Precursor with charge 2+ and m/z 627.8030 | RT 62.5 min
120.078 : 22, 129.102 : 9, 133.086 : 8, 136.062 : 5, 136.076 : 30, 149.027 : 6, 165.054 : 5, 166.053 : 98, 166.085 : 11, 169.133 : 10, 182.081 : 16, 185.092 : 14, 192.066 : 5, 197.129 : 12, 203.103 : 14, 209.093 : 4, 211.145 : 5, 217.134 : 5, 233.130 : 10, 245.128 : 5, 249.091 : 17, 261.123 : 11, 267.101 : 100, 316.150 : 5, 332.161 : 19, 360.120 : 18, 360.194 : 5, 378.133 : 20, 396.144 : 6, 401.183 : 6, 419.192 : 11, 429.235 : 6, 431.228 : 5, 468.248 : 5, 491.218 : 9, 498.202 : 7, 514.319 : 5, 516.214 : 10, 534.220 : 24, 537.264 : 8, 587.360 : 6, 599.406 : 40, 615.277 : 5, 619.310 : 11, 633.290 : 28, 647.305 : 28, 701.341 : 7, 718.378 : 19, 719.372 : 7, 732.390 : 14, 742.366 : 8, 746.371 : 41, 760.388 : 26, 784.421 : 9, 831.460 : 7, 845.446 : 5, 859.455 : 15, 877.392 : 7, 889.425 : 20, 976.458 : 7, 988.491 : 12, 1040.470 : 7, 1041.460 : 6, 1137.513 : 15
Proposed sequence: VPYASDLLETM(ox)
Assignment confidence: almost certain, 99%
Elemental formula: C55H87N11O20S
Mass error: +5.2 ppm
Backbone bonds with an ion: 8 of 10
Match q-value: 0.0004
Protein's organism: Homo sapiens
Precursor neutral mass: 1253.591 Da
Order not fixed by the main ion series: V1-P2, S5-D6
Interpreted peaks: 136.076 -> Imm-Y; 166.053 -> y1; 169.133 -> a2; 197.129 -> b2; 203.103 -> y2-CH4SO; 233.130 -> internal PY-CO; 249.091 -> y2-H2O; 261.123 -> internal PY; 267.101 -> y2; 316.150 -> internal SDL; 332.161 -> internal PYA; 360.194 -> b3; 378.133 -> y3-H2O; 396.144 -> y3; 419.192 -> internal PYAS; 429.235 -> internal SDLL; 431.228 -> b4; 491.218 -> y4-H2O; 534.220 -> internal PYASD; 615.277 -> b6-H2O; 633.290 -> b6; 647.305 -> internal PYASDL; 718.378 -> a7; 746.371 -> b7; 831.460 -> a8; 859.455 -> b8; 877.392 -> y8-H2O; 988.491 -> b9; 1040.470 -> y9-H2O; 1137.513 -> y10-H2O

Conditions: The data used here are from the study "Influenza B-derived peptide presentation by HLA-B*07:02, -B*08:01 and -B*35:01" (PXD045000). Source organism: Homo sapiens. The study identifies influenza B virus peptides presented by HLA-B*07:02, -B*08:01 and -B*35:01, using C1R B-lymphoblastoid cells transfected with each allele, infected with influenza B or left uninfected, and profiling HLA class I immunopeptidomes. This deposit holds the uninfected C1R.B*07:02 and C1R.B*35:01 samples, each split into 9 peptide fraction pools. Recorded for this sample: strain: C1R.B*35:01; material: B-lymphoblastoid cells; genotype: transfected with HLA-B*35:01; treatment: uninfected; extract: HLA class I peptides immunopurified with W6/32 antibody; fraction: pool 2. Peptides analyzed as is, no protease digest. The spectra were recorded on Q Exactive.